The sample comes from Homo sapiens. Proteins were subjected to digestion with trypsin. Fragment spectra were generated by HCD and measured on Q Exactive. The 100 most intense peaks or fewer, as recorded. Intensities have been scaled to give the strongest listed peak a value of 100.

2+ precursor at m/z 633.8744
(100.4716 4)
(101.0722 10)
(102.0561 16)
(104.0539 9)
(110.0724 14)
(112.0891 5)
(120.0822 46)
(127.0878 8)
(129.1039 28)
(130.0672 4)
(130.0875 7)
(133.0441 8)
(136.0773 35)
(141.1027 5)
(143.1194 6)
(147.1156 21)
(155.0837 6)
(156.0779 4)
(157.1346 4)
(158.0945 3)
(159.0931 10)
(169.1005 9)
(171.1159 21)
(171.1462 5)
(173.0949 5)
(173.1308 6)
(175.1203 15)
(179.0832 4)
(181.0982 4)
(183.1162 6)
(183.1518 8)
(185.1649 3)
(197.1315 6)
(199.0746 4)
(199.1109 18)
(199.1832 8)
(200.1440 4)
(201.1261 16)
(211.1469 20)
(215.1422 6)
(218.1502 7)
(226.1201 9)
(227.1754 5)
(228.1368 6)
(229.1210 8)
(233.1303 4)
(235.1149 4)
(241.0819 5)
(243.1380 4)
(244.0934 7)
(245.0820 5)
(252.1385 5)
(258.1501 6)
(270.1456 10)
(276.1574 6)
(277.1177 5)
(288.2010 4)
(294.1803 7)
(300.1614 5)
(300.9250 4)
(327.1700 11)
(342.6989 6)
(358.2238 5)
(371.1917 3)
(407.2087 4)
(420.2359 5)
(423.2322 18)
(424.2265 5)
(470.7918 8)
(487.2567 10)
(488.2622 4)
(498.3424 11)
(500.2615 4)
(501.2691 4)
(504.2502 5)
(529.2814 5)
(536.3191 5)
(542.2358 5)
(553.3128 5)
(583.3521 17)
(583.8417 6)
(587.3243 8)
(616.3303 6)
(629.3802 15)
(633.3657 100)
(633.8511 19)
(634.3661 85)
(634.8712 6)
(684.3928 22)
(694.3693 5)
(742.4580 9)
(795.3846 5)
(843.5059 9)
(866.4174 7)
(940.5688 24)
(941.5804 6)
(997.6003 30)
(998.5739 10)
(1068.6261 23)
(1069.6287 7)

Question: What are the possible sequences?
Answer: TPAGPTIMPLIR (0.99)

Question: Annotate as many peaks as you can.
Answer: 997.6003: y9, 940.5688: y8, 1068.6261: y10, 171.1159: a2, 199.1109: b2, 583.3521: y11++, 175.1203: y1, 629.3802: y5, 327.1700: b4, 498.3424: y4, 270.1456: b3, 226.1201: int PAG, 104.0539: Imm-M, 843.5059: y7, 742.4580: y6, 470.7918: y8++, 1069.6287: y10 M+1, 941.5804: y8 M+1, 252.1385: b3-H2O, 424.2265: b5, 112.0891: Imm-R-NH3, 181.0982: b2-H2O, 288.2010: y2, 158.0945: y1-NH3

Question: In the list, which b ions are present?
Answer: b2, b3, b4 and b5.

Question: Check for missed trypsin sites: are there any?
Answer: No missed cleavages.